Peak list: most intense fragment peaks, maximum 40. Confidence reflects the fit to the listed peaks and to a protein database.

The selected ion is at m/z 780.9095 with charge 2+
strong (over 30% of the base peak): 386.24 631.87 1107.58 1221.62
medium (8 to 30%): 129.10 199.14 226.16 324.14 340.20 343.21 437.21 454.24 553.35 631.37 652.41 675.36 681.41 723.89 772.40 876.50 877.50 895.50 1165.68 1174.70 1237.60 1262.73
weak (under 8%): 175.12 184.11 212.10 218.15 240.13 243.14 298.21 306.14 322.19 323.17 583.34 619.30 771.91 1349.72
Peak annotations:
* 175.12 = y(1) +R
* 343.21 = y(3) +PA
* 553.35 = y(5) +PI
* 652.41 = y(6) +V
* 895.50 = y(8) +QD
* 1107.58 = y(10) +PD
* 1221.62 = y(11) +N
* 1349.72 = y(12) +K
* 675.36 = y(12)^2
* 723.89 = y(13)^2 +P
* 212.10 = b(2) +NP
* 340.20 = b(3) +K
* 454.24 = b(4) +N
* 877.50 = y(8)-H2O
* 322.19 = b(3)-H2O
* 323.17 = b(3)-NH3
* 437.21 = b(4)-NH3
* 184.11 = a(2)
* 771.91 = parent-H2O^2
* 772.40 = parent-NH3^2
* 226.16 = int(PK)
* 243.14 = int(KN)
What it could be:
#1 NPKNPDQDVPIPAR | 0.99
Error: -0.7 ppm
Bond coverage: 9 of 13
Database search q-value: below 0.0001
From protein: Histone family protein DNA-binding protein (Amuc_0281, B2UMR7)
Protein's organism: Akkermansia muciniphila
Neutral mass: 1559.804 Da

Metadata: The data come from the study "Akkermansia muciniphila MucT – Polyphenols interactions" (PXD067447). The analysed material came from Akkermansia muciniphila ATCC BAA-835. Experimental condition: strain: MucT (ATCC BAA-835); material: cells; medium: basal medium; treatment: vehicle control; time: 12 h. Enzyme: trypsin. Data were collected with HCD fragmentation on Orbitrap Exploris 480.